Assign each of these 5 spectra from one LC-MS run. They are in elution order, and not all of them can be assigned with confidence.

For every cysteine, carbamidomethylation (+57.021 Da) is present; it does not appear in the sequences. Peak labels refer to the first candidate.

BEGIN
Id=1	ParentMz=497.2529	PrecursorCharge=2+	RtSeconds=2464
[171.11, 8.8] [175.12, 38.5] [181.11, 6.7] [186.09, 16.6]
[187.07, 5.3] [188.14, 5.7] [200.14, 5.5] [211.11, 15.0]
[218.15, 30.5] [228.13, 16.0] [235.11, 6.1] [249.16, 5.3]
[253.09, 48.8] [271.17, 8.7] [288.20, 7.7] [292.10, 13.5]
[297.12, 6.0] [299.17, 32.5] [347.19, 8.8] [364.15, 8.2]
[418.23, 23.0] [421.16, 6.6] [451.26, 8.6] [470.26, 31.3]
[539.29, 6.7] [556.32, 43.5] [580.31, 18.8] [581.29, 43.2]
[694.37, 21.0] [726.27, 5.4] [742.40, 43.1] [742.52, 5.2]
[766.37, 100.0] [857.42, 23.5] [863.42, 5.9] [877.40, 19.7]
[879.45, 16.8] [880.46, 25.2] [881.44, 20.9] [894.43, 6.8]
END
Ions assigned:
  175.12 y1 +R
  288.20 y2 +L
  451.26 y3 +Y
  580.31 y4 +E
  766.37 y6 +GE
  894.43 y7 +Q
  228.13 b2 +VQ
  271.17 y2-NH3
  877.40 y7-NH3
  211.11 b2-NH3
  200.14 a2
Assignment: VQGEEYLR - confident

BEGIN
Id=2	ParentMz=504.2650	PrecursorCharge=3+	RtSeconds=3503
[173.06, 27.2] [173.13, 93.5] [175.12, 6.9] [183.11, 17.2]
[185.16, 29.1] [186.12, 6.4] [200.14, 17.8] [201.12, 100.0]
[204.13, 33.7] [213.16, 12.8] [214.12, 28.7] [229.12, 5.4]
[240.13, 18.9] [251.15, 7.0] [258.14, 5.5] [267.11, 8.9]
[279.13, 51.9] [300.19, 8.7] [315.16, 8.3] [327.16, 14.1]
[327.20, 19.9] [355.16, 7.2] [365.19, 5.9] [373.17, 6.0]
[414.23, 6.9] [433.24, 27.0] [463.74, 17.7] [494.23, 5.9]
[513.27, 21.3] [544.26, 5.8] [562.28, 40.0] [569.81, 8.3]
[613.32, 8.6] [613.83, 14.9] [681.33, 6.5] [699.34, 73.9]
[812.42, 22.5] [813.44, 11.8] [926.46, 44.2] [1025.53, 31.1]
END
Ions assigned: no ion series assigned
Assignment: no reliable match

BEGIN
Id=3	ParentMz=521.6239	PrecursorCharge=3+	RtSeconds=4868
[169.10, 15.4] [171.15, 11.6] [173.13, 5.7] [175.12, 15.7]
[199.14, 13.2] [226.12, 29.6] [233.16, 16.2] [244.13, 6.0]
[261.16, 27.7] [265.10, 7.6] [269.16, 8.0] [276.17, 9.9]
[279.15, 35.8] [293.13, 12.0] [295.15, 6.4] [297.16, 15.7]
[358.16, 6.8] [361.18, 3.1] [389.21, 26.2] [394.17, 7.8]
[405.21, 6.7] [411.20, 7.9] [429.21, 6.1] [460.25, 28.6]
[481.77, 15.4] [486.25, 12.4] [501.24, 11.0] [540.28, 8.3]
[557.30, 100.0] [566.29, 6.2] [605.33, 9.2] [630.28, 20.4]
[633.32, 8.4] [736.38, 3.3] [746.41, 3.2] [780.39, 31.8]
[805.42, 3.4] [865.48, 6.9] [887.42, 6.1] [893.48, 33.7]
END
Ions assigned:
  389.21 y4
  460.25 y5 +A
  557.30 y6 +P
  279.15 y6^2+
  261.16 b2 +LF
  780.39 b6
  893.48 b7 +I
  244.13 y2-NH3
  540.28 y6-NH3
  233.16 a2
  865.48 a7
  169.10 PA internal
  226.12 PAG internal
  276.17 FK internal
  297.16 PAGA internal
  358.16 EDI internal
  405.21 FKE internal
  411.20 PAGAN internal
  486.25 KEDI internal
Assignment: LFFKEDIIPAGANK - fairly confident

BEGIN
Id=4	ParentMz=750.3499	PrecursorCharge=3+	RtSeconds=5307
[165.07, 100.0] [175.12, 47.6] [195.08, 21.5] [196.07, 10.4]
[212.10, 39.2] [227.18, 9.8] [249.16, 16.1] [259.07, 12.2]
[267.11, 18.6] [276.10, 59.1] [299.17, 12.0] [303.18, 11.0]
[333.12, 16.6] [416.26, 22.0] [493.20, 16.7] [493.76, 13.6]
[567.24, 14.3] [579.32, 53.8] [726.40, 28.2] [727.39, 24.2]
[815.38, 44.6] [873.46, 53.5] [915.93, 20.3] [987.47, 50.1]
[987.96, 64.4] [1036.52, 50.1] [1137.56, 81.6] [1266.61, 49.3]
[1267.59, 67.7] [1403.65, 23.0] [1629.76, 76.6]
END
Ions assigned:
  175.12 y1 +R
  303.18 y2 +Q
  416.26 y3 +L
  579.32 y4 +Y
  873.46 y6 +FF
  1036.52 y7 +Y
  1137.56 y8 +T
  1266.61 y9 +E
  1403.65 y10 +H
  1629.76 y12 +PE
  815.38 y12^2+
  987.47 y16^2+
  276.10 b2 +M[+15.9949]Q
  333.12 b3 +G
  212.10 b2-CH4SO
  259.07 b2-NH3
  267.11 EH internal
  493.20 PEHE internal
Assignment: M[+15.9949]QGSSLPEHETYFFYLQR - confident

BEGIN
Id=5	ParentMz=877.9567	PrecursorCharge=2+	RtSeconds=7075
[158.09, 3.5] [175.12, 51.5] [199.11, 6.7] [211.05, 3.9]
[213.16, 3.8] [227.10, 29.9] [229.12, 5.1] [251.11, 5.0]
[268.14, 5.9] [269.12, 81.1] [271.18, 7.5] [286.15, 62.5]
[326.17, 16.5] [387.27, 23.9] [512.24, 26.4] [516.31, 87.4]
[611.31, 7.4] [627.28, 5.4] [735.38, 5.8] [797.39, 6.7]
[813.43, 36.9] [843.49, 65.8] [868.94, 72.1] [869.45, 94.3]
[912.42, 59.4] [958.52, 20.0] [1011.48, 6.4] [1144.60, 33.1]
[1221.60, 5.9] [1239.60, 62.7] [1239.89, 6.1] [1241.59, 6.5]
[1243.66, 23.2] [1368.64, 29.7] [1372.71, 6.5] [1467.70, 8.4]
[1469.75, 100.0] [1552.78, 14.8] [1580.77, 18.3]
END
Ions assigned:
  175.12 y1 +R
  387.27 y3 +VI
  516.31 y4 +E
  843.49 y7 +VLD
  958.52 y8 +D
  1144.60 y9 +W
  1243.66 y10 +V
  1372.71 y11 +E
  1469.75 y12 +P
  735.38 y12^2+
  813.43 y13^2+ +R
  286.15 b2 +ER
  512.24 b4 +PE
  611.31 b5 +V
  797.39 b6 +W
  912.42 b7 +D
  1011.48 b8 +V
  1239.60 b10 +LD
  1368.64 b11 +E
  1467.70 b12 +V
  1580.77 b13 +I
  158.09 y1-NH3
  271.18 y2-NH3
  268.14 b2-H2O
  269.12 b2-NH3
  1221.60 b10-H2O
  868.94 parent-H2O^2+
  869.45 parent-NH3^2+
  199.11 PE-CO internal
  213.16 VL internal
  227.10 PE internal
  229.12 EV internal
  326.17 PEV internal
Assignment: ERPEVWDVLDEVIR - confident

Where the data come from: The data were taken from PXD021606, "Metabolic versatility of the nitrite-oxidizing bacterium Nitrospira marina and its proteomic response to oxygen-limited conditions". Species: Nitrospira marina Nb-295. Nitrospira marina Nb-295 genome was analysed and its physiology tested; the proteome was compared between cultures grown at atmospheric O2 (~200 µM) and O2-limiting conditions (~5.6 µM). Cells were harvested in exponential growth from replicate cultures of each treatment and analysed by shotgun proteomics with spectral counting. Sample details: strain: Nb-295; material: cells. Proteins were cut into peptides with trypsin. Data acquired on Q Exactive.